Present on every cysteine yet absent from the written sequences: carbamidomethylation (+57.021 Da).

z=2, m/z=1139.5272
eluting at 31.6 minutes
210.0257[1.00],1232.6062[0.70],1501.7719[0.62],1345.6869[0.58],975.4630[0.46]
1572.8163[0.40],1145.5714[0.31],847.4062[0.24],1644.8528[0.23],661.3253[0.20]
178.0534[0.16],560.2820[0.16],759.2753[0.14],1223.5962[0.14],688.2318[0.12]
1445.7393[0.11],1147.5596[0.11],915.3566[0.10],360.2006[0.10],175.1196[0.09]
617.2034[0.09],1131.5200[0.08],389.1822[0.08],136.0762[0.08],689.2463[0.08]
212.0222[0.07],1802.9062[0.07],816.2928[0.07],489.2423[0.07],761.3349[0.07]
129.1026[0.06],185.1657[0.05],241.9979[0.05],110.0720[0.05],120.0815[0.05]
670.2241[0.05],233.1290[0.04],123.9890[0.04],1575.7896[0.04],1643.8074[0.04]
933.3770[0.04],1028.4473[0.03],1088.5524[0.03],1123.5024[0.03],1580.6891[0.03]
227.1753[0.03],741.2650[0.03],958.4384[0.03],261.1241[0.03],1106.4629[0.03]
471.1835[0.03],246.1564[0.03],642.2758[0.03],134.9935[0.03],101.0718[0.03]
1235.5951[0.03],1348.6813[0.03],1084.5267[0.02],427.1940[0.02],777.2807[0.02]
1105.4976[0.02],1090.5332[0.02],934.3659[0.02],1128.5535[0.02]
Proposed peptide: GCDGSGTAAGVISGIQWTAENAR - 99%
Modifications: only the fixed ones
Molecular formula: C93H148N30O35S
Monoisotopic mass: 2277.0444 Da
Precursor error: -2.0 ppm
Intensity explained: 59%
Bonds covered: 14 of 22
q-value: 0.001
Peptide ends: one end was not made by the enzyme
Residues whose order the peaks leave open: G1-A8, G10-V11
Peaks accounted for: y1 +R at 175.1196; y2 +A at 246.1564; y3 +N at 360.2006; y4 +E at 489.2423; y5 +A at 560.2820; y6 +T at 661.3253; y7 +W at 847.4062; y8 +Q at 975.4630; y9 +I at 1088.5524; y10 +G at 1145.5714; y11 +S at 1232.6062; y12 +I at 1345.6869; y14 +GV at 1501.7719; y15 +A at 1572.8163; b9 at 777.2807; b11 +GV at 933.3770; y8-NH3 at 958.4384; y10-NH3 at 1128.5535; b7-H2O at 617.2034; b8-H2O at 688.2318; b9-H2O at 759.2753; b10-H2O at 816.2928; b11-H2O at 915.3566; b12-H2O at 1028.4473; immonium Q at 101.0718

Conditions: The sample was obtained from Acanthamoeba castellanii str. Neff. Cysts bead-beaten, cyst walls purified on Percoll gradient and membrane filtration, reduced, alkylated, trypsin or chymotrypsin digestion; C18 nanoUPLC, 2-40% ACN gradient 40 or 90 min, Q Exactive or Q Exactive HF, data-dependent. Conditions of this sample: strain: Neff; material: purified mature cyst walls. The digest was prepared with trypsin.